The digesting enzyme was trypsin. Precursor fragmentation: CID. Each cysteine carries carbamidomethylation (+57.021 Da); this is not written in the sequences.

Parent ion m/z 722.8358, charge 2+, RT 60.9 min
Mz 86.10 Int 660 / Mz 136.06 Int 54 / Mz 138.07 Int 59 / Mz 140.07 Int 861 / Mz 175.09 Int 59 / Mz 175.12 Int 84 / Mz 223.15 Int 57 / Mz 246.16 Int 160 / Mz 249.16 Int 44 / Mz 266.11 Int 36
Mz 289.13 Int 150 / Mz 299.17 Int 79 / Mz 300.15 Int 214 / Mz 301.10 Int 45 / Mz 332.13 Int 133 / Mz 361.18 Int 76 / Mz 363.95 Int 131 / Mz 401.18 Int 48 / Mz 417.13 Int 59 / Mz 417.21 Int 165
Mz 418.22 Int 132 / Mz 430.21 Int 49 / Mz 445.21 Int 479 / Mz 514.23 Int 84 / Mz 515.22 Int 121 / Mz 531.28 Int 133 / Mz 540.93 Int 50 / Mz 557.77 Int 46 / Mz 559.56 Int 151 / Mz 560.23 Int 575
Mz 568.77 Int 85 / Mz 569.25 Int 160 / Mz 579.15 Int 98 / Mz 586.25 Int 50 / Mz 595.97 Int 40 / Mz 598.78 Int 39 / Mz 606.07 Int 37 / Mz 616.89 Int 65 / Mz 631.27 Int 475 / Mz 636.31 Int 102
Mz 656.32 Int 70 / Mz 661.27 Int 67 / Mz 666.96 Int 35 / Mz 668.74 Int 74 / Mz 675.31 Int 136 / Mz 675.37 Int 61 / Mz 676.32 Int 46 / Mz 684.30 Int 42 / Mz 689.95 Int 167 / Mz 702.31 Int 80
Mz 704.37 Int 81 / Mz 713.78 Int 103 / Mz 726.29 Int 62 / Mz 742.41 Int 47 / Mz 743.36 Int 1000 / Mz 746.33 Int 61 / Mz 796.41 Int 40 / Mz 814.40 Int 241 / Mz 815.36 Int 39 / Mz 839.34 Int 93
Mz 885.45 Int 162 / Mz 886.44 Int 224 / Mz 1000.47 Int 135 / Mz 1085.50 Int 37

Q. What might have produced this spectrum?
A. (pyro)-QGYLDAAPDGIDAR
How sure: almost certain

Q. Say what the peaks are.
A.
- 86.10: Imm-L/I
- 175.12: y1
- 246.16: y2
- 332.13: b3
- 361.18: y3
- 445.21: b4
- 531.28: y5
- 560.23: b5
- 569.25: int. PDGIDA
- 631.27: b6
- 684.30: b7-H2O
- 702.31: b7
- 743.36: y7
- 796.41: y8-H2O
- 814.40: y8
- 885.45: y9
- 1000.47: y10

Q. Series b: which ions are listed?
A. b3, b4, b5, b6 and b7.

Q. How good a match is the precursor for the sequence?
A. Calculation gives m/z 722.8388, hence an error of -4.1 ppm.

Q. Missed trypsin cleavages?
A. No site was missed.